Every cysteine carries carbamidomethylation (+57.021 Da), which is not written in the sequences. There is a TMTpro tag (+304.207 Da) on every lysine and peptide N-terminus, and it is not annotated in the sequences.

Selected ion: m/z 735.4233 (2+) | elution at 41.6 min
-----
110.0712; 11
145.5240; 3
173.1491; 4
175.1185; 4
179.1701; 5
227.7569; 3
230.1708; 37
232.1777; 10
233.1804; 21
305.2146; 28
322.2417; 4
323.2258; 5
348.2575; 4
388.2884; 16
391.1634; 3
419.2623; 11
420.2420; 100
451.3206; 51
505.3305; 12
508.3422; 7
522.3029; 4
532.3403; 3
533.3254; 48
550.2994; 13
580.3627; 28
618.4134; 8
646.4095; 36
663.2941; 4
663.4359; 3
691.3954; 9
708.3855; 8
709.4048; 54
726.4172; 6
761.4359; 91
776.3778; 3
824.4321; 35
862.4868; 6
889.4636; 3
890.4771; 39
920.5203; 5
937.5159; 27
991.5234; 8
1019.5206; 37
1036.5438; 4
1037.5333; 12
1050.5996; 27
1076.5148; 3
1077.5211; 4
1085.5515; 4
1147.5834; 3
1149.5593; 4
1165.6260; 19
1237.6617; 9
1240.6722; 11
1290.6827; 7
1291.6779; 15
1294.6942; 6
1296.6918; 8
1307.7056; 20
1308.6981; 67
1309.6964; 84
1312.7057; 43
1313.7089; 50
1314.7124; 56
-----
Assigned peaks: 305.21 whole tag, 420.24 b_1, 451.32 y_1, 505.33 a_2, 533.33 b_2, 580.36 y_2, 618.41 a_3, 646.41 b_3, 691.40 y_3-H2O, 709.40 y_3, 726.42 parent-H2O^2+, 761.44 b_4, 824.43 y_4, 862.49 a_5, 890.48 b_5, 937.52 y_5, 991.52 a_6, 1019.52 b_6, 1050.60 y_6
Shortlist:
- DILDEEK, 0.99
PTMs: only the fixed ones
Monoisotopic mass: 1468.8270 Da
Error: +3.4 ppm
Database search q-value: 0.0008
Source protein: HEAT repeat-containing protein 1 (HEATR1, Q9H583)
Location: 1276-1282

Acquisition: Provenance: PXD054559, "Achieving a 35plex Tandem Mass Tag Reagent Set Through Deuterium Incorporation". Species of origin: Homo sapiens. Sample conditions: material: cells. For digestion, trypsin was used. Precursors were fragmented using HCD.